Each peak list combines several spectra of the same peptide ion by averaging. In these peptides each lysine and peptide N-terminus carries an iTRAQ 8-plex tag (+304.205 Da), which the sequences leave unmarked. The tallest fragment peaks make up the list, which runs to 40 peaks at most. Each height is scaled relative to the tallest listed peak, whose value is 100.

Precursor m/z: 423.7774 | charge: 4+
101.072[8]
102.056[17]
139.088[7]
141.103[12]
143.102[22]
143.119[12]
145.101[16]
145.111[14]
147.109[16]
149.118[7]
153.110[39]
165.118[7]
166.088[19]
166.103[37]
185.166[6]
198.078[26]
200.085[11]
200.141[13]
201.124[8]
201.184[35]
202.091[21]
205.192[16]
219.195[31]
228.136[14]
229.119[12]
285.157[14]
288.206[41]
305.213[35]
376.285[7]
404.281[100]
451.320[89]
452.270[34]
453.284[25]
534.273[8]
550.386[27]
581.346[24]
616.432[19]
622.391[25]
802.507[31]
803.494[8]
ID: VIVEGINLVK 99%
PTMs: only the fixed ones; Matched intensity: 37%; Organism: Escherichia coli; Order not fixed by the main ion series: I2-V3, E4-G5, I6-L8
Ions assigned: 102.056 immonium E, 285.157 int GIN, 305.213 cleaved tag, 376.285 a1, 404.281 b1, 451.320 y1, 550.386 y2, 616.432 b3, 802.507 b5

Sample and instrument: The specimen is from Escherichia coli. Precursor fragmentation: HCD.